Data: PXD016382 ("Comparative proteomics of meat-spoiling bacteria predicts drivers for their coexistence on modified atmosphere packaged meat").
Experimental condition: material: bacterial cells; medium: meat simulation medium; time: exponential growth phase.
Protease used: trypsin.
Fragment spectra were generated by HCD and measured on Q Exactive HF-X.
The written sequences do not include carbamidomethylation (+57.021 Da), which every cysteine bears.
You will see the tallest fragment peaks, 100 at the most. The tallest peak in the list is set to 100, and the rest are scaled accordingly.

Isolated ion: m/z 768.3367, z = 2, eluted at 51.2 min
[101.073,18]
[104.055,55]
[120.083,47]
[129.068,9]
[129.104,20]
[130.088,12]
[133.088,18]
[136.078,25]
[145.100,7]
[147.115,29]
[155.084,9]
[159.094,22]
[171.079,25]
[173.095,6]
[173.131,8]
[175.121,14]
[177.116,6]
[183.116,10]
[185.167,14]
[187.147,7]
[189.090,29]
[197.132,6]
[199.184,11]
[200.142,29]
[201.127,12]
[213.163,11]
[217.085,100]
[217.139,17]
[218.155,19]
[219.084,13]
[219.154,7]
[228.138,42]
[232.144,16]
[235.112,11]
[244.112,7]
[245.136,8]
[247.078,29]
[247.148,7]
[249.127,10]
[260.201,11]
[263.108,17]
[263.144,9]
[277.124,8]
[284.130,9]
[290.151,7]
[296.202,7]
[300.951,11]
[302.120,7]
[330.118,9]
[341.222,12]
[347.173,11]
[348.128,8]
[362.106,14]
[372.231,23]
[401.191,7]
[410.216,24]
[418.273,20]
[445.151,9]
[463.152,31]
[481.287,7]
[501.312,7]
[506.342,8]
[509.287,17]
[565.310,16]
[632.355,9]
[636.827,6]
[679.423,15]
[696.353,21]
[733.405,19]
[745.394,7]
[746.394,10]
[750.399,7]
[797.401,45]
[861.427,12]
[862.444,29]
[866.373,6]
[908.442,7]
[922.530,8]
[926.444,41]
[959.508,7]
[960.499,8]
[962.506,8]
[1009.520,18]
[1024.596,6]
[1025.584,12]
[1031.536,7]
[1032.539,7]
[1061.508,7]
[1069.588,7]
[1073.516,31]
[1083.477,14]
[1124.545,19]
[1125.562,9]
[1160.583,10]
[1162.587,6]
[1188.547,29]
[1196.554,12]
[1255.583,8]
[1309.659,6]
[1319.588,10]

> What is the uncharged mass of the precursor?
From (m/z − 1.00728) × 2 we get 1534.659 Da.

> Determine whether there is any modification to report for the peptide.
Yes. To be listed: oxidation on M9.

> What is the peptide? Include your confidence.
TDMDFETMM[Oxidation]SLAK
Certainty: 0.95
Lower-ranked matches: none in contention

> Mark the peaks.
104.06 is immonium M, 120.08 is immonium F, 129.10 is y1-H2O, 130.09 is y1-NH3, 147.12 is y1, 189.09 is a2, 200.14 is y2-H2O, 201.13 is y2-NH3, 217.09 is b2, 218.16 is y2, 330.12 is b3-H2O, 348.13 is b3, 362.11 is internal DMD, 418.27 is y4, 463.15 is b4, 501.31 is y5-CH4SO, 565.31 is y5, 632.36 is y6-CH4SO, 696.35 is y6, 733.41 is y7-CH4SO, 797.40 is y7, 862.44 is y8-CH4SO, 908.44 is y8-H2O, 926.44 is y8, 1009.52 is y9-CH4SO, 1073.52 is y9, 1124.55 is y10-CH4SO, 1188.55 is y10, 1255.58 is y11-CH4SO, 1319.59 is y11